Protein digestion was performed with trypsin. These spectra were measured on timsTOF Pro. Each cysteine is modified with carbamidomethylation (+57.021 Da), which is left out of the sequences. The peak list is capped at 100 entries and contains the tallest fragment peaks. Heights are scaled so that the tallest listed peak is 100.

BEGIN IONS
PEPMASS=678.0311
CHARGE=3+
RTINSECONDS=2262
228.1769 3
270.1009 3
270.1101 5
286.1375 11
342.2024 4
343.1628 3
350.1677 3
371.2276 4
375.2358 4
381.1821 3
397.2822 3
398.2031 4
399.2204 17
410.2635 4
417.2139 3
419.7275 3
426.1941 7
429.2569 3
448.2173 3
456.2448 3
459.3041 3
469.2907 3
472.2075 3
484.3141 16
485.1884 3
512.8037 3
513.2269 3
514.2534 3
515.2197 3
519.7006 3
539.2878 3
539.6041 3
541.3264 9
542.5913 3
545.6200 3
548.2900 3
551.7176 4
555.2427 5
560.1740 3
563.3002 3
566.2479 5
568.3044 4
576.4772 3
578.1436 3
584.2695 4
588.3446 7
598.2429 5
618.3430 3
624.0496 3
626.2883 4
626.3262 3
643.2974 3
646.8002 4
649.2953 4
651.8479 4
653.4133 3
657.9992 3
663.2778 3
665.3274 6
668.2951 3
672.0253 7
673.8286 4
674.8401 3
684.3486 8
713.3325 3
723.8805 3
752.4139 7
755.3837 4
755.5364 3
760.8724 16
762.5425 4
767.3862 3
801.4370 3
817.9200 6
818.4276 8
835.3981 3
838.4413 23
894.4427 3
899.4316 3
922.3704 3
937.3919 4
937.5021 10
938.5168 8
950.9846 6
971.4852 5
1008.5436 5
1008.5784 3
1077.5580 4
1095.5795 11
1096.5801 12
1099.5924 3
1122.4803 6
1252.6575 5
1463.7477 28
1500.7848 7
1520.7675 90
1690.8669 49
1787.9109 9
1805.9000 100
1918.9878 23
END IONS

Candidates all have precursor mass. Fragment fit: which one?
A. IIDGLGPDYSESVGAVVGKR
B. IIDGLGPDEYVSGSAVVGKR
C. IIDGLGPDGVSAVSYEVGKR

C, that is, IIDGLGPDGVSAVSYEVGKR. Matched b and y ions by option: 9 for A, 9 for B and 16 for C.

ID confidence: almost certain, 99%
What each peak is: 270.1101 -> int. GPD; 286.1375 -> int. IDG; 342.2024 -> b3; 343.1628 -> int. DGLG; 350.1677 -> int. VSY; 371.2276 -> a4; 399.2204 -> b4; 419.7275 -> y7(2+); 459.3041 -> y4; 539.2878 -> y10-H2O(2+); 548.2900 -> y10(2+); 588.3446 -> y5; 626.3262 -> y12(2+); 672.0253 -> precursor-H2O(3+); 674.8401 -> y13-H2O(2+); 838.4413 -> b9; 894.4427 -> y18-H2O(2+); 937.5021 -> b10; 950.9846 -> y19-H2O(2+); 1008.5436 -> y9; 1077.5580 -> b12-H2O; 1095.5795 -> b12; 1096.5801 -> b12 iso1; 1463.7477 -> y14; 1520.7675 -> y15; 1690.8669 -> y17; 1787.9109 -> y18-H2O; 1805.9000 -> y18; 1918.9878 -> y19